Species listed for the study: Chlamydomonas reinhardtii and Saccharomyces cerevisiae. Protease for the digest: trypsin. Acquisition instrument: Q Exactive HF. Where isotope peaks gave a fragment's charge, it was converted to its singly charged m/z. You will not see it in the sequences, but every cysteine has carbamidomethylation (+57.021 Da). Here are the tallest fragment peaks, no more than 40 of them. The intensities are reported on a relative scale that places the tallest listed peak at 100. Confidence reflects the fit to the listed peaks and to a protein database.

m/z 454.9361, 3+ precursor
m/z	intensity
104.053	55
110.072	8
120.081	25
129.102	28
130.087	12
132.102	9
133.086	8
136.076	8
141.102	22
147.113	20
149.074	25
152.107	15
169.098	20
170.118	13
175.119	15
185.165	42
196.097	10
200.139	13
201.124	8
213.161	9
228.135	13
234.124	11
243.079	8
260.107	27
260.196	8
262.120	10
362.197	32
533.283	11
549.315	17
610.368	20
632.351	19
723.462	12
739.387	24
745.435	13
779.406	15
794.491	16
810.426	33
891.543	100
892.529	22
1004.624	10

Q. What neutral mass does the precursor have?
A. Taking the proton mass 1.00728 off the m/z and then multiplying by 3 gives 1361.786 Da.

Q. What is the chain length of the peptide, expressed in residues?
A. 12 residues.

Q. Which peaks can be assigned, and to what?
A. {"147.113": "y1 +K", "260.196": "y2 +L", "610.368": "y5 +HNV", "794.491": "y7 +AL", "891.543": "y8 +P", "1004.624": "y9 +L", "260.107": "b2 +MQ", "129.102": "y1-H2O", "130.087": "y1-NH3", "243.079": "b2-NH3", "533.283": "PALHN internal", "632.351": "PALHNV internal", "104.053": "M immonium", "110.072": "H immonium"}

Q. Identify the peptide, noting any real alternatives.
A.
#1 MQVLPALHNVLK	very high, 99%

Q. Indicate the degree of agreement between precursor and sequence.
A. m/z (calc) = 454.9357; error = +0.8 ppm.